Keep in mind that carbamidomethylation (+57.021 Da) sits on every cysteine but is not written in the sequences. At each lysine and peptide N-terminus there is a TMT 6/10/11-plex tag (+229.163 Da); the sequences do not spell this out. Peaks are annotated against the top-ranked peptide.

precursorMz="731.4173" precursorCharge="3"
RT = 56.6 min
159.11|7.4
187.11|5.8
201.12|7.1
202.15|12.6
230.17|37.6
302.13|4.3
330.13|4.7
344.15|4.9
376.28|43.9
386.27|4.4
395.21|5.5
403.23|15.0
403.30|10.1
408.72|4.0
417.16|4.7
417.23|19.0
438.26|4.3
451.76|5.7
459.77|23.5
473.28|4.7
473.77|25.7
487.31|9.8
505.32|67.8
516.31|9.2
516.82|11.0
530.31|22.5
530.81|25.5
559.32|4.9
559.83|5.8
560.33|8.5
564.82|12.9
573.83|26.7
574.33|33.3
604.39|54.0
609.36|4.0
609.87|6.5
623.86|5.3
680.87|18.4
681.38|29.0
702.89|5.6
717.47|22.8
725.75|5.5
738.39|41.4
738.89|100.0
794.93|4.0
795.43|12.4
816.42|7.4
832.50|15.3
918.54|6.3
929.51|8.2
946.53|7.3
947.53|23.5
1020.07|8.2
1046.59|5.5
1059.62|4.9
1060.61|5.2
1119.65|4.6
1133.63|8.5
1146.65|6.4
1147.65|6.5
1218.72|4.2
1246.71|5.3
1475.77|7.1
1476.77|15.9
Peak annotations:
y1: 376.28
y2: 505.32
y3: 604.39
y4: 717.47
y5: 832.50
y6: 947.53
y7: 1046.59
y8: 1133.63
y9: 1246.71
y9(2+): 623.86
b1: 386.27
b4(2+): 417.23
b5: 946.53
b5(2+): 473.77
b6: 1059.62
b6(2+): 530.31
b7: 1146.65
b7(2+): 573.83
b9(2+): 680.87
b10: 1475.77
b10(2+): 738.39
b11(2+): 794.93
y2-H2O: 487.31
b4-NH3: 816.42
b4-NH3(2+): 408.72
b5-NH3: 929.51
b7-H2O(2+): 564.82
a5: 918.54
prec-NH3(3+): 725.75
int SV-CO: 159.11
int SV: 187.11
int LS: 201.12
int SVD: 302.13
int VDD: 330.13
int DDL: 344.15
int SVDD: 417.16
cleaved tag: 230.17
b6(2+) isotope: 530.81
b7(2+) isotope: 574.33
b9(2+) isotope: 681.38
b6 isotope: 1060.61
b7 isotope: 1147.65
Possible sequences:
1. RW[Dioxidation]QTLLSVDDLVEK, probability 85%
2. something unlisted, probability 15%
PTMs: dioxidation on W2
Monoisotopic mass: 2191.2254 Da
Error: +2.1 ppm
Share of listed intensity explained: 70%
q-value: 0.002
Neutral mass: 2191.230 Da
Order not shown by the fragments: W2-T4

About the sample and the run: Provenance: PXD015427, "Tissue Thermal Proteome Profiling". Origin (species): Rattus norvegicus. Proteolysis: trypsin. Spectra from Q Exactive, fragmentation method HCD.